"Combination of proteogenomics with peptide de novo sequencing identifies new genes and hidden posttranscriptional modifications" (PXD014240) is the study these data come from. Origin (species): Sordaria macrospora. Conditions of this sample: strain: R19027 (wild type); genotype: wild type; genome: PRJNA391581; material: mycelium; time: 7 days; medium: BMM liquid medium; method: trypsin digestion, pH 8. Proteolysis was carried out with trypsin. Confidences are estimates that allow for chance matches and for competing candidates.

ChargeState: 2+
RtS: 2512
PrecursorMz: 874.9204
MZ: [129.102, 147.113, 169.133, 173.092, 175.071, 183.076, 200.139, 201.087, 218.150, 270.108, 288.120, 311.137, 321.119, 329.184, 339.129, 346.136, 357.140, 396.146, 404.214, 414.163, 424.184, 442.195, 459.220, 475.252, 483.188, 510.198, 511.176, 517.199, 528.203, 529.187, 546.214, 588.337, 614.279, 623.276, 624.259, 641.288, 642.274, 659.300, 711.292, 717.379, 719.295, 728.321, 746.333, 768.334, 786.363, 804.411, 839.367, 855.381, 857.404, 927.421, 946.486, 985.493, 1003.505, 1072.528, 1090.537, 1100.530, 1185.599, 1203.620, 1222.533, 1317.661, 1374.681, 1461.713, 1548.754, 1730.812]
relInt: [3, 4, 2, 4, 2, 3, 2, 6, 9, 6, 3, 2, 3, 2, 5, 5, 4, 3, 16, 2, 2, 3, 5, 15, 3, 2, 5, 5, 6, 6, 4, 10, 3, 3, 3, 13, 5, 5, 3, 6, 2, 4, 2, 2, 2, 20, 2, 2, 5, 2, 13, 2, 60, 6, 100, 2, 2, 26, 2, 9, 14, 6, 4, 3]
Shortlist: {"EASSGNLSGAASELAGEAK": "99%"}
Mods: none | Theoretical neutral mass: 1747.8224 Da | Explained intensity: 84% | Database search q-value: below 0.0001 | Specificity: one end was not made by the enzyme | Stretches of unproven order: E1-A2, G16-E17
Assigned peaks: [(129.102, "y1-H2O"), (147.113, "y1"), (173.092, "a2"), (175.071, "int(SS)"), (183.076, "b2-H2O"), (200.139, "y2-H2O"), (201.087, "b2"), (218.150, "y2"), (270.108, "b3-H2O"), (288.120, "b3"), (329.184, "y3-H2O"), (346.136, "int(SSGN)"), (357.140, "b4-H2O"), (404.214, "y4"), (414.163, "b5-H2O"), (475.252, "y5"), (528.203, "b6-H2O"), (529.187, "b6-NH3"), (546.214, "b6"), (588.337, "y6"), (641.288, "b7-H2O"), (642.274, "b7-NH3"), (659.300, "b7"), (717.379, "y7"), (728.321, "b8-H2O"), (746.333, "b8"), (804.411, "y8"), (927.421, "b11-H2O"), (946.486, "y10"), (985.493, "y11-H2O"), (1003.505, "y11"), (1072.528, "y12-H2O"), (1090.537, "y12"), (1203.620, "y13"), (1317.661, "y14"), (1374.681, "y15"), (1461.713, "y16"), (1548.754, "y17")]